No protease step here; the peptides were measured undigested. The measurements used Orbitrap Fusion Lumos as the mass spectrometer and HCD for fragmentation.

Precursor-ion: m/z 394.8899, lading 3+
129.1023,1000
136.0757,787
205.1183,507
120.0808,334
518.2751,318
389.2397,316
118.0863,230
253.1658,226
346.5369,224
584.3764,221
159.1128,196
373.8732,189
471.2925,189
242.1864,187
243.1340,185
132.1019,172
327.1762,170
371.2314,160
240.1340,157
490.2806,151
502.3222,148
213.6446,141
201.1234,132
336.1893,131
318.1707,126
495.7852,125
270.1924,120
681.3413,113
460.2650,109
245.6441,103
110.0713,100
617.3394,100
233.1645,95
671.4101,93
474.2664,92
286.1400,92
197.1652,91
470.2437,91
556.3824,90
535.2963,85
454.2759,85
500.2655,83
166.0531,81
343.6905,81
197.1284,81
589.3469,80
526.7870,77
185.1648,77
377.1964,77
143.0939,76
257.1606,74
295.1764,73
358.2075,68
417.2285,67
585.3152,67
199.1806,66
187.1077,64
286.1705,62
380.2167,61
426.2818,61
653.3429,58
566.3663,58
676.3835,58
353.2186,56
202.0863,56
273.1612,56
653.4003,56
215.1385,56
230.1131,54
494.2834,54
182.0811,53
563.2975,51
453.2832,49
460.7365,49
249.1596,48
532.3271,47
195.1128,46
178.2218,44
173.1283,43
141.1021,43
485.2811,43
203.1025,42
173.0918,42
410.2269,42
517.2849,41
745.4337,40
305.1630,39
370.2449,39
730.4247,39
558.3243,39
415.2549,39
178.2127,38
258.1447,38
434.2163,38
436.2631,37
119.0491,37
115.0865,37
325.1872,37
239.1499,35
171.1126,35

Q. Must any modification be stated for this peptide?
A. Yes, this peptide carries oxidation on M3.

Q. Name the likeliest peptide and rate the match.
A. IRM(ox)TYIKEL (confidence 0.99)

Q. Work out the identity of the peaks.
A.
132.1019 y(1)
136.0757 Imm-Y
243.1340 y(2)-H2O
253.1658 b(2)-NH3
270.1924 b(2)
305.1630 y(7)+++
371.2314 y(3)-H2O
389.2397 y(3)
417.2285 b(3)
454.2759 b(4)-CH4SO
490.2806 a(4)
500.2655 b(4)-H2O
502.3222 y(4)
518.2751 b(4)
617.3394 b(5)-CH4SO
653.3429 a(5)
681.3413 b(5)
730.4247 b(6)-CH4SO